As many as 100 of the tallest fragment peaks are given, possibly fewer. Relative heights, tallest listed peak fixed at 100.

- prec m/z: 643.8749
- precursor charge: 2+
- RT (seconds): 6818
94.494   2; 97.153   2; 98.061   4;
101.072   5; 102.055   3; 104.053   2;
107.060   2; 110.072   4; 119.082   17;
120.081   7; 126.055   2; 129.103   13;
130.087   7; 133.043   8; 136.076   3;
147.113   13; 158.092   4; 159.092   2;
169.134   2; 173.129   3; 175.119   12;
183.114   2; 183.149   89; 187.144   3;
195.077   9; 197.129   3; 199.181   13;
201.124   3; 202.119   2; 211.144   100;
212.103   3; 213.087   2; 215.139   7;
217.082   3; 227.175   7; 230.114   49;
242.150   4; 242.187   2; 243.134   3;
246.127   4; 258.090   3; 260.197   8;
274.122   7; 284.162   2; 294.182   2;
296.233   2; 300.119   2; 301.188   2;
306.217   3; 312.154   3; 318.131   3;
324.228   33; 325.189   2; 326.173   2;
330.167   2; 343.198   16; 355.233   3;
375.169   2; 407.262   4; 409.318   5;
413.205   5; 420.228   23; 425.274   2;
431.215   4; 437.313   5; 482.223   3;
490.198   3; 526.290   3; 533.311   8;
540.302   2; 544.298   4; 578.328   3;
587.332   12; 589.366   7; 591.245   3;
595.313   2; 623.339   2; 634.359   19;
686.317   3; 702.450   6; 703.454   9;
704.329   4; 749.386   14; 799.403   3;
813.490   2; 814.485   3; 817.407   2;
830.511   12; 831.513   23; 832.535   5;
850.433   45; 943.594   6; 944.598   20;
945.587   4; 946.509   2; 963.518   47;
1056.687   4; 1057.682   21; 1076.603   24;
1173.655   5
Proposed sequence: LPLLTDTLC(+57.02)LK
Conf.: 99%
Modifications: carbamidomethylation on C9; Chemical formula: C58H103N13O17S; Calculated mass: 1285.7316 Da; Matched intensity: 62%; Bond coverage: 10 of 10; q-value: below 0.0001; From protein: Rho guanine nucleotide exchange factor 16 (Arhgef16, Q3U5C8); Location: 434-444; Precursor neutral mass: 1285.735 Da; Order not fixed by the main ion series: none
Explained peaks: b2 = 211.144 | a2 = 183.149 | y8 = 963.518 | y7 = 850.433 | b3 = 324.228 | y9 = 1076.603 | y3 = 420.228 | y5 = 634.359 | y6 = 749.386 | y1-H2O = 129.103 | y1 = 147.113 | int. LL-CO = 199.181 | y10^2+ = 587.332 | y2 = 260.197 | y4 = 533.311 | immonium C(cam) = 133.043 | y1-NH3 = 130.087 | int. LL = 227.175 | int. LT = 215.139 | int. LC(+57.02) = 274.122 | b4 = 437.313 | a4 = 409.318 | y10 = 1173.655 | int. LTDT = 431.215 | int. LC(+57.02)-CO = 246.127 | y10-H2O^2+ = 578.328 | int. LT-CO = 187.144 | int. LT-H2O = 197.129 | b3-H2O = 306.217 | int. TDT = 318.131 | int. TD = 217.082 | int. LTD-H2O = 312.154 | int. DTLC(+57.02) = 490.198 | int. PLLTD = 540.302 | int. LTD = 330.167 | a3 = 296.233 | int. TLC(+57.02) = 375.169 | int. TDT-H2O = 300.119 | int. PLLT = 425.274 | y2-H2O = 242.187
Probably co-isolated: TQLIQLSTLLR [z=2] - y1 = 175.119 | b2 = 230.114 | b3 = 343.198 | y5 = 589.366 | y6 = 702.450 | y7 = 830.511 | y8 = 943.594

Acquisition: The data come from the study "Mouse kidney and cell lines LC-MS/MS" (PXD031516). The specimen is from Mus musculus. Conditions of this sample: genotype: wild type. The peptides come from proteins digested with trypsin. Spectra were acquired by HCD fragmentation.